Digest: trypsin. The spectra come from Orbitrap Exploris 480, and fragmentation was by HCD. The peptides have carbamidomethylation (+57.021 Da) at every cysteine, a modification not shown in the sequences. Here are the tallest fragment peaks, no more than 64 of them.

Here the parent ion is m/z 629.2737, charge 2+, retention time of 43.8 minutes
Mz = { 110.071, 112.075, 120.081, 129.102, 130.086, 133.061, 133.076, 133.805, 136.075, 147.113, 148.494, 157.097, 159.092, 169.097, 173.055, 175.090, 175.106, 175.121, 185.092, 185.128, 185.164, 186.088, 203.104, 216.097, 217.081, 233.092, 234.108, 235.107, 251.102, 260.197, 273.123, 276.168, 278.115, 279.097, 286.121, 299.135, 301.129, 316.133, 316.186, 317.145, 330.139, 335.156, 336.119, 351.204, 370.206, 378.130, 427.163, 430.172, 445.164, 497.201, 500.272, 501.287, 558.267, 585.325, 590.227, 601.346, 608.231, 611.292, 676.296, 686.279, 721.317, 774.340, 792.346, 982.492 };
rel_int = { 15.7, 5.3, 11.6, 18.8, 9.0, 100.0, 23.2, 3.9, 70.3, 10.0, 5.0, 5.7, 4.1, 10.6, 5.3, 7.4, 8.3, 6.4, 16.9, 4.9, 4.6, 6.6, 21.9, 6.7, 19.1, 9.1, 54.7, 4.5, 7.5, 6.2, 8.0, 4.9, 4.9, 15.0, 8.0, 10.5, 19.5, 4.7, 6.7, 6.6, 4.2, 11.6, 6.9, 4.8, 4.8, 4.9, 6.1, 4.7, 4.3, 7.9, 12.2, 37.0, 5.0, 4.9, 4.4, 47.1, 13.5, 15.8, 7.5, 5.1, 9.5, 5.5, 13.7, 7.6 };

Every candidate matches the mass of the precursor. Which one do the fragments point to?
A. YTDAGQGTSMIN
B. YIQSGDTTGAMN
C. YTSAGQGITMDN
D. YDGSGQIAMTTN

Selected: D, YDGSGQIAMTTN. b and y ions matched to peaks: 1 for A, 1 for B, 1 for C and 8 for D.

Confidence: 0.99
Fragment assignments: 133.061: y1+, 136.075: Y immonium, 173.055: DG internal, 175.106: TT-CO internal, 185.092: TT-H2O internal, 185.128: IA internal, 186.088: GQ internal, 203.104: TT internal, 216.097: y2-H2O+, 217.081: y2-NH3+, 234.108: y2+, 251.102: a2+, 279.097: b2+, 317.145: y3-H2O+, 330.139: GSGQ internal, 335.156: y3+, 336.119: b3+, 370.206: GQIA internal, 608.231: b6+, 721.317: b7+, 774.340: b8-H2O+, 792.346: b8+